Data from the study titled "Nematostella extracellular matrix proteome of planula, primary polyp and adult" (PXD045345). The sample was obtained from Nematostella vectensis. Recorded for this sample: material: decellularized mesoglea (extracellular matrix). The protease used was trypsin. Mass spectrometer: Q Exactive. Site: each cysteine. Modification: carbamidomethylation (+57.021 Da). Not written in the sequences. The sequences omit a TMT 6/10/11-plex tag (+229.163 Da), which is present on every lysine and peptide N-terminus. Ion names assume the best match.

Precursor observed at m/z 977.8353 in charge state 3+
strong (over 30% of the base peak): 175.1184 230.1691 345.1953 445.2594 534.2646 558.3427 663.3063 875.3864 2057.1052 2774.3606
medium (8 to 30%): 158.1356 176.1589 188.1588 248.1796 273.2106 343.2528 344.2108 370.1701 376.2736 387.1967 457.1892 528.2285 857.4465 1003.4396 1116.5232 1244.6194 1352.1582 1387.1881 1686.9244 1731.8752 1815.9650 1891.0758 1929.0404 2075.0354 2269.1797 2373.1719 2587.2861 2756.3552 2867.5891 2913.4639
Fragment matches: [(175.1184, "y1"), (230.1691, "whole tag"), (344.2108, "b1"), (370.1701, "y3-NH3"), (387.1967, "y3"), (445.2594, "b2"), (534.2646, "y4"), (558.3427, "b3"), (663.3063, "y5"), (857.4465, "b6"), (875.3864, "y7"), (1003.4396, "y8"), (1116.5232, "y9"), (1686.9244, "b11"), (1731.8752, "y12"), (1815.9650, "b12"), (1929.0404, "b13"), (2057.1052, "b14"), (2075.0354, "y15"), (2269.1797, "b16")]
Peptide matches:
  NTLPSDETIKQ[+0.9840]ELQPDEFPDR | 98%
Modifications: deamidation on Q11
Monoisotopic mass: 2930.4915 Da
Mass error: -2.5 ppm
Matched intensity: 62%
Bond coverage: 13 of 20
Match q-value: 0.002
Organism: Nematostella vectensis
Residues the ladder does not order: P4-D6, E7-I9, K10-Q11, P15-D16, P19-D20